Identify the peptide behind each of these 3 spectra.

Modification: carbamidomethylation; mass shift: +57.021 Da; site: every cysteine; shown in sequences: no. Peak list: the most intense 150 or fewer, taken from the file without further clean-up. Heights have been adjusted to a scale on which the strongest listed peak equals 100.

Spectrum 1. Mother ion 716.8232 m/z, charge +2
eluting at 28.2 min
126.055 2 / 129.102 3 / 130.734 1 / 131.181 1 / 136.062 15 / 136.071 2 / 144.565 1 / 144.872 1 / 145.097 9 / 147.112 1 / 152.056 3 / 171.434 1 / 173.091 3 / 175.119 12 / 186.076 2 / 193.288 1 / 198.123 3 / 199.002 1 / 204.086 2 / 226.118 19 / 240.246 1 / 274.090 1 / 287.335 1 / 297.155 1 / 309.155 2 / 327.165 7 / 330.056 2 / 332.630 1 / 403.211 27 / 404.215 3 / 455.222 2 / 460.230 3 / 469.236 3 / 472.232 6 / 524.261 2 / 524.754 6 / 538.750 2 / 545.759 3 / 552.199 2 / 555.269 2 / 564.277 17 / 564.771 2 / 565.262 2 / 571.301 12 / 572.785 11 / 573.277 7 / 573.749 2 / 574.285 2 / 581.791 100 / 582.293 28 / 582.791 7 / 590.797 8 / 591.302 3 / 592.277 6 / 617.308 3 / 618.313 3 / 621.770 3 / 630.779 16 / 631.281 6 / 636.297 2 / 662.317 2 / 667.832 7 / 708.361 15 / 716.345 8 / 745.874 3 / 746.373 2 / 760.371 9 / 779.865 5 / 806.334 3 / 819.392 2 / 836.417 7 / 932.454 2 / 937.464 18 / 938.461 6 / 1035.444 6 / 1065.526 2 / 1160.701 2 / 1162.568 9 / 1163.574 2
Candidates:
1) TAPQTQHVS(+79.97)PMR (confident, 99%)
Mods: phosphorylation on S9; Share of listed intensity explained: 68%; Source protein: Elongation factor 1-delta (EEF1D, P29692); Location: 125-136; Order taken from the database: T1-A2, P3-Q4, T5-Q6, H7-S9, P10-M11
Peak labels: a2 145.10, b2 173.09, y1 175.12, internal PQ-CO 198.12, internal PQ 226.12, internal APQ 297.16, internal PQT-H2O 309.16, internal PQT 327.17, y3 403.21, y3 iso1 404.22, internal PQTQ 455.22, y8-H3PO4^2 469.24, y4-H3PO4 472.23, y4-H2O 552.20, y5-H3PO4 571.30, y10-H3PO4^2 581.79, y10-H3PO4^2 iso1 582.29, y10-H3PO4^2 iso2 582.79, y11-H3PO4^2 617.31, y10-H2O^2 621.77, y10^2 630.78, y10^2 iso1 631.28, parent-H3PO4^2 667.83, y6-H3PO4 708.36, y6 806.33, y7-H3PO4 836.42, b9-H3PO4 932.45, y8-H3PO4 937.46, y8-H3PO4 iso1 938.46, y8 1035.44, y9-H3PO4 1065.53, y10-H3PO4 1162.57, y10-H3PO4 iso1 1163.57

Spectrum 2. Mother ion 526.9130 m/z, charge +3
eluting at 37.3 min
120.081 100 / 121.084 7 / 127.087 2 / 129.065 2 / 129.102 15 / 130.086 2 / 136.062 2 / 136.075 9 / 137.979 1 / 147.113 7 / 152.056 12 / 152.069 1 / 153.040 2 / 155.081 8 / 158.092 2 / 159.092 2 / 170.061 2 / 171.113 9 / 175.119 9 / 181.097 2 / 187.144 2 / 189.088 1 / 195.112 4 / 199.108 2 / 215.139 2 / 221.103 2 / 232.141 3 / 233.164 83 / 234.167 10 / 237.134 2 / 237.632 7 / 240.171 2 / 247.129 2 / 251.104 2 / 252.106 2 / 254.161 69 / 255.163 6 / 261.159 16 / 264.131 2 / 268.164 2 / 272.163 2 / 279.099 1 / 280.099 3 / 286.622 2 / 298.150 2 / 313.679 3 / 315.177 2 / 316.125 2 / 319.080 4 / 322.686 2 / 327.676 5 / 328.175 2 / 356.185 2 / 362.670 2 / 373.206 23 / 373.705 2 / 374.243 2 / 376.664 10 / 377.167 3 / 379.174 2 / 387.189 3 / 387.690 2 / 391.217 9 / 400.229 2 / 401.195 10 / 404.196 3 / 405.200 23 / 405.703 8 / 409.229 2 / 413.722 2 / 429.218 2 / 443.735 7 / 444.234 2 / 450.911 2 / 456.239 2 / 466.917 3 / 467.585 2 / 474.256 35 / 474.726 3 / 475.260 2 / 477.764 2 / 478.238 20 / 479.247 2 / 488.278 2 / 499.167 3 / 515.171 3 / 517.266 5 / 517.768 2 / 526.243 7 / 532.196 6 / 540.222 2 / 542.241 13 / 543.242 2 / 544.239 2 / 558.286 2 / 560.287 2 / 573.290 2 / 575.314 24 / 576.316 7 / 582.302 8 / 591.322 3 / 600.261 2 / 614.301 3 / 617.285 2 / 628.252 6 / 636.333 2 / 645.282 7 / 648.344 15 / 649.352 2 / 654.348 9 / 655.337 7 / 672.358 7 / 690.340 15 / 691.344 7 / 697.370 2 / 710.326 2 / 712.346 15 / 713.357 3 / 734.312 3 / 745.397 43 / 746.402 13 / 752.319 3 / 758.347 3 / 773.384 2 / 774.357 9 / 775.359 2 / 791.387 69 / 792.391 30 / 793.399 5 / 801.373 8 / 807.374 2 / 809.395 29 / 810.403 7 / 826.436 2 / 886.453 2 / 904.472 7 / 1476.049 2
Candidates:
1) RPHT(+79.97)PTPGIYM(+15.99)GR (confident, 99%)
Mods: phosphorylation on T4 and oxidation on M11; Share of listed intensity explained: 38%; Source protein: Transformer-2 protein homolog beta (TRA2B, P62995); Location: 198-210; Order taken from the database: R1-P2, P5-T6, G8-I9
Peak labels: imm. Y 136.08, y1-NH3 158.09, y1 175.12, y2 232.14, b2-NH3 237.13, b4-H3PO4^2 237.63, b2 254.16, b2 iso1 255.16, internal PGI 268.16, b4^2 286.62, y3-CH4SO 315.18, b3-H2O 373.21, b6-H2O^2 376.66, b6-H2O^2 iso1 377.17, y3 379.17, b3 391.22, y7^2 405.20, y7^2 iso1 405.70, b8-H3PO4^2 413.72, b4-H3PO4 474.26, b4-H3PO4 iso1 475.26, y4-CH4SO 478.24, y4 542.24, y4 iso1 543.24, y5-CH4SO 591.32, y11-H3PO4^2 614.30, y6-CH4SO 648.34, y6-CH4SO iso1 649.35, b6-H3PO4 672.36, y6 712.35, y7-CH4SO 745.40, y7-CH4SO iso1 746.40, b6-H2O 752.32, y7 809.40, y7 iso1 810.40, b8-H3PO4 826.44

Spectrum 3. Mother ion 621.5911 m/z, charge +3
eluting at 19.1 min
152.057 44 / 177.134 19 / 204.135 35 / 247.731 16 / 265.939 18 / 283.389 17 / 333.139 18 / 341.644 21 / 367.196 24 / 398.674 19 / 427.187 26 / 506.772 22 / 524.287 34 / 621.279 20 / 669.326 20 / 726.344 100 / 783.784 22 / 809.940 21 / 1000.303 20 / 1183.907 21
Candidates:
1) GNRGS(+79.97)GGGGGGGGQGSTNYGK at M+1 (fairly confident, 90%)
Mods: phosphorylation on S5; Share of listed intensity explained: 42%; Source protein: Isoform 3 of Heterogeneous nuclear ribonucleoprotein A/B (HNRNPAB, Q99729-3); Location: 251-271; Order taken from the database: G1-Q14, S16-N18, G20-K21
Peak labels: y2 204.14, y3 367.20, b11-H3PO4^2 398.67, b12-H3PO4^2 427.19, y6 669.33, y7 726.34

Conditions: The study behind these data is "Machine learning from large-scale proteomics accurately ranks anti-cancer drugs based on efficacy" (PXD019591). The sample originates from Homo sapiens. Sample conditions: material: cancer cell line. The proteins underwent trypsin digestion. The measurements used Q Exactive Plus as the mass spectrometer and HCD for fragmentation.